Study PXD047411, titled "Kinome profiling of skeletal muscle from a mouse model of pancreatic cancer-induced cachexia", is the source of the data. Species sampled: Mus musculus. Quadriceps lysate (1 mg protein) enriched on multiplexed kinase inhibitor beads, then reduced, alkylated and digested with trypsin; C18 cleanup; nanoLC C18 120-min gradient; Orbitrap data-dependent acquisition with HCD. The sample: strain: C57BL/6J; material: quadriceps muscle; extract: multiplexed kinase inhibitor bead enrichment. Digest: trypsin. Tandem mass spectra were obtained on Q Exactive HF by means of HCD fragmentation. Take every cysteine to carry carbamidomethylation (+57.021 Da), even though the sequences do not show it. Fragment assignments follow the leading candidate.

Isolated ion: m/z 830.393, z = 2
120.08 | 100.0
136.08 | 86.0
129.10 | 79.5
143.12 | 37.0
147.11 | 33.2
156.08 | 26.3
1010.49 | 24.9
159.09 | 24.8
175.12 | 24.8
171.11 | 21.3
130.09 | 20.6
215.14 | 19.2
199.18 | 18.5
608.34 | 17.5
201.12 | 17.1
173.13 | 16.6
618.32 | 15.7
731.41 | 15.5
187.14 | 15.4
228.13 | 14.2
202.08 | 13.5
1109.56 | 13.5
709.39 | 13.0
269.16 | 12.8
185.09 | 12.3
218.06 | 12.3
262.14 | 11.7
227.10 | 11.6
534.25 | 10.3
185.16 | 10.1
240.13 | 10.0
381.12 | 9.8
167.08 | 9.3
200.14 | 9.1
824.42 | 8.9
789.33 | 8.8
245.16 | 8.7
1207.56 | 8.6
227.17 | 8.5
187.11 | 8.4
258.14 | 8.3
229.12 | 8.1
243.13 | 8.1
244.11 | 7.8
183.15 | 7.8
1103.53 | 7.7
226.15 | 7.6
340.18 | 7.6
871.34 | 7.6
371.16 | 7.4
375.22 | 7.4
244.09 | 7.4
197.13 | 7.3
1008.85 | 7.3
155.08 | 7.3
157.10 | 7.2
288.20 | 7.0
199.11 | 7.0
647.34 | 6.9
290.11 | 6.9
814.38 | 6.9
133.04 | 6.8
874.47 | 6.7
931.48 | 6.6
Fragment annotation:
136.08: immonium Y
143.12: a(2)
156.08: y(1)
1010.49: y(8)
159.09: immonium W
171.11: b(2)
608.34: y(5)
228.13: b(3)
1109.56: y(9)
709.39: y(6)
269.16: y(2)
381.12: GCY internal
200.14: a(3)
824.42: y(7)
340.18: PEI internal
133.04: immonium C(cam)
Assignment: GIGCYVWDTPEILH
Estimated probability: 0.99
Competing matches: -
Matched intensity: 33% | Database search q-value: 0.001 | From protein: Nebulin (Neb, A0A571BF58) | Species: Mus musculus | Precursor neutral mass: 1658.771 Da | Peptide ends: one end was not made by the enzyme | Residues whose order the peaks leave open: G1-I2, C4-Y5, P10-I12